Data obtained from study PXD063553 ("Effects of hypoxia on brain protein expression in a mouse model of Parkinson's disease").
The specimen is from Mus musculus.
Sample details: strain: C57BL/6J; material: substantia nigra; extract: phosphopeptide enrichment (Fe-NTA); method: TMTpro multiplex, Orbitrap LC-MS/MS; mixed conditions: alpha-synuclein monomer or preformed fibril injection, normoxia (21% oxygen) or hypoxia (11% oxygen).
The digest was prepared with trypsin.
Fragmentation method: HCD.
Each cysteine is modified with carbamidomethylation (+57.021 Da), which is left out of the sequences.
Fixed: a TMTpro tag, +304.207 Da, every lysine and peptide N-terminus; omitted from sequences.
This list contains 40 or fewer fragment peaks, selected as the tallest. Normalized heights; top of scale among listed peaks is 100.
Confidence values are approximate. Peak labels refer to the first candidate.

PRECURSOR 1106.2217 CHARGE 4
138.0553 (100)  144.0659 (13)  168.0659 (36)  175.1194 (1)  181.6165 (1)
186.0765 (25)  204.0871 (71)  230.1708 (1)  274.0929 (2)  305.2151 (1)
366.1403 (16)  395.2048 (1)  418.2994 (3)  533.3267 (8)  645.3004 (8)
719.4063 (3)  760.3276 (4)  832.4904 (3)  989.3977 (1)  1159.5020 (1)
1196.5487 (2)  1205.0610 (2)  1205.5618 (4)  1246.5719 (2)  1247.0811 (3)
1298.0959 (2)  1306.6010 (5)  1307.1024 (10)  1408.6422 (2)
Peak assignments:
175.1194  y1
395.2048  y3
645.3004  y5
760.3276  y6
989.3977  y8
1159.5020  y10
418.2994  b1
533.3267  b2
719.4063  b3
832.4904  b4
138.0553  HexNAc fragment
144.0659  HexNAc fragment
168.0659  HexNAc-2H2O
186.0765  HexNAc-H2O
204.0871  HexNAc
366.1403  HexHexNAc
1205.0610  Y0^2+
1306.6010  Y1^2+
305.2151  tag ion
1205.5618  Y0^2+ isotope
1307.1024  Y1^2+ isotope
Possible peptides:
1) LDWLGNCSGLNDDSYGYR plus an N-glycan near 2013 Da; its composition is open [90%]
Measured neutral mass: 4420.858 Da